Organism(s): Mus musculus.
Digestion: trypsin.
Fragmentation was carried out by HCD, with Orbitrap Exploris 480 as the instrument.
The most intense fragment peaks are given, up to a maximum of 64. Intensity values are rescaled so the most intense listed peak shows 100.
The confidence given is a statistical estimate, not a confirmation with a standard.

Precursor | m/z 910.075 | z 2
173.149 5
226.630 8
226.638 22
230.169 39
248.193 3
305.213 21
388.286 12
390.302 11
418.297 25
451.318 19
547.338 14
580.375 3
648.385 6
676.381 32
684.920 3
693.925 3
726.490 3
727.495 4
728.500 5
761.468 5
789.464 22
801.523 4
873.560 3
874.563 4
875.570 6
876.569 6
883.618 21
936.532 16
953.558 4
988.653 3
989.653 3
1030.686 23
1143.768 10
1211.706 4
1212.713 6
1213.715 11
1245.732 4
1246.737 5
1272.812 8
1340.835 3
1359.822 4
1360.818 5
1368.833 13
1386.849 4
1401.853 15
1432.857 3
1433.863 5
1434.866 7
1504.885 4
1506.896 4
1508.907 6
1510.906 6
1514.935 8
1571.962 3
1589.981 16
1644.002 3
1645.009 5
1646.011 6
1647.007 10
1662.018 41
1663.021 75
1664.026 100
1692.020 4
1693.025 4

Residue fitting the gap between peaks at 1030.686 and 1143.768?
The spacing comes out at 113.082. That corresponds to leucine or isoleucine (L/I), residue mass 113.084.

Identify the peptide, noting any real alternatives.
(tmtpro)-IEEIFK(tmtpro)K(tmtpro)
Match confidence: almost certain, 99%
Other candidates: none found

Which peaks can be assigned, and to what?
305.213 (tag ion); 390.302 (a1); 418.297 (b1); 451.318 (y1); 547.338 (b2); 648.385 (a3); 676.381 (b3); 684.920 (b6(2+)); 761.468 (a4); 789.464 (b4); 883.618 (y2); 936.532 (b5); 1030.686 (y3); 1143.768 (y4); 1272.812 (y5); 1340.835 (a6); 1368.833 (b6); 1401.853 (y6)

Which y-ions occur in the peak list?
y1, y2, y3, y4, y5 and y6.

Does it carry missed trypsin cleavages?
1, after K6.